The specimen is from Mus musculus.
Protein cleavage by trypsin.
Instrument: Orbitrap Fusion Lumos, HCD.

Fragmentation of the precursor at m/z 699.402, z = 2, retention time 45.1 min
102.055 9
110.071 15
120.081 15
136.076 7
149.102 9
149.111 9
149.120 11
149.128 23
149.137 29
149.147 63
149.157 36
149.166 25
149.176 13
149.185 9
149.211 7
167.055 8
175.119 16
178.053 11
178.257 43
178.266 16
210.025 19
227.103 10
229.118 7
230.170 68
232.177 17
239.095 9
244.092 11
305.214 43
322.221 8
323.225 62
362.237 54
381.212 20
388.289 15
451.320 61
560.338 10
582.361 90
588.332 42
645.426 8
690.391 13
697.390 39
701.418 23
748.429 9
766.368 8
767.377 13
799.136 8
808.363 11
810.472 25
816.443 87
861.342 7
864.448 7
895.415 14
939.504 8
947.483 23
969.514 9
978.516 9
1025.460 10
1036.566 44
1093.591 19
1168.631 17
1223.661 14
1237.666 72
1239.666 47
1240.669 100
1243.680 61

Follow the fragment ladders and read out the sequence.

Since the precursor at m/z 699.402 has charge 2+, its neutral mass is 1396.789 Da.

y series, read from the C-terminus, starting from water plus a proton (19.018):
y1 451.320: +432.302 = K(+304.21)
y2 582.361: +131.041 = M
y3 697.390: +115.029 = D
y4 810.472: +113.082 = L/I
y6 1036.566: +226.094 = a gap that could be E + P
Between the last y ion and the whole peptide (MH+): 361.23 = G with the terminal +304.21

b ions in order from the N-terminus, measured from a proton (1.007):
b1 362.237: +361.230 = G with the terminal +304.21
b3 588.332: +226.095 = a gap that could be E + P
b4 701.418: +113.086 = L/I
b5 816.443: +115.025 = D
b6 947.483: +131.040 = M
From the final b ion to the whole peptide (MH+ minus water): 432.30 = K(+304.21)

Sequence with mass gaps: [TMTpro]-G[226.095]LDMK[TMTpro]. Each L may be isoleucine.

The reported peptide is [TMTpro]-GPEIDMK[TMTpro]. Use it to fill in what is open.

- PE: calculated 226.095, observed 226.095
Peptide mass: 1396.788 Da (calculated).

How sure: 0.99
Labelled peaks: 102.055 [Imm-E]; 305.214 [cleaved tag]; 362.237 [b1]; 451.320 [y1]; 560.338 [a3]; 582.361 [y2]; 588.332 [b3]; 690.391 [p-18^2]; 697.390 [y3]; 701.418 [b4]; 810.472 [y4]; 816.443 [b5]; 947.483 [b6]; 1036.566 [y6]